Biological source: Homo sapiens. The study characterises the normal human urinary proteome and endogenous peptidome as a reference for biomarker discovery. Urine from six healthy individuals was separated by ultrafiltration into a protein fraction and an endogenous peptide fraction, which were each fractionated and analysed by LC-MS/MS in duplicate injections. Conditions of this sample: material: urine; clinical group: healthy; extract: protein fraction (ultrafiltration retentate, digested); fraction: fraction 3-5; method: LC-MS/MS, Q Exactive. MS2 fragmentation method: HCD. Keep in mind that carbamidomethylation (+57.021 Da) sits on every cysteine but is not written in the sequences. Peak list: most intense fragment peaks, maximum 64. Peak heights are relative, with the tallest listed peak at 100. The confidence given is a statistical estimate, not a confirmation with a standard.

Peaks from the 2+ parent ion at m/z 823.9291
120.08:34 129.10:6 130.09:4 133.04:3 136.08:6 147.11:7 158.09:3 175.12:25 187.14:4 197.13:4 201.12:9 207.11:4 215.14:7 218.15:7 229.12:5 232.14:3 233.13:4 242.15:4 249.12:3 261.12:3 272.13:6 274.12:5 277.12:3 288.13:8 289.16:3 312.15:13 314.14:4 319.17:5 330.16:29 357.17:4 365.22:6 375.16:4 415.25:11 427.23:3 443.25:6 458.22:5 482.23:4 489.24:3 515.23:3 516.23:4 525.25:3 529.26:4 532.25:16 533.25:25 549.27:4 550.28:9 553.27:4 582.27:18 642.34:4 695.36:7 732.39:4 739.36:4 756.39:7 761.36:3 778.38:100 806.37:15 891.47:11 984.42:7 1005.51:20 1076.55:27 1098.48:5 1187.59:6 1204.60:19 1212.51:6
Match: ITDIQANIPGAAYSGR 99%
Modifications: none
Elemental formula: C71H115N21O24
Calculated mass: 1645.8424 Da
Mass error: +0.8 ppm
Explained intensity: 56%
Protein: Cell adhesion molecule CEACAM4 (CEACAM4, O75871)
Protein positions: 83-98
Measured neutral mass: 1645.844 Da
Order taken from the database: I1-T2, P9-A11
Identified fragments: {"136.08": "imm Y", "158.09": "y1-NH3", "175.12": "y1", "187.14": "a2", "197.13": "b2-H2O", "215.14": "b2", "232.14": "y2", "242.15": "internal IQ", "312.15": "b3-H2O", "314.14": "internal QAN", "319.17": "y3", "330.16": "b3", "357.17": "internal DIQ", "415.25": "a4", "427.23": "internal IQAN", "443.25": "b4", "458.22": "internal TDIQ", "482.23": "y4", "553.27": "y5", "642.34": "b6", "739.36": "b7-NH3", "756.39": "b7", "761.36": "y8-NH3", "778.38": "y8", "891.47": "y9", "1005.51": "y10", "1076.55": "y11", "1204.60": "y12"}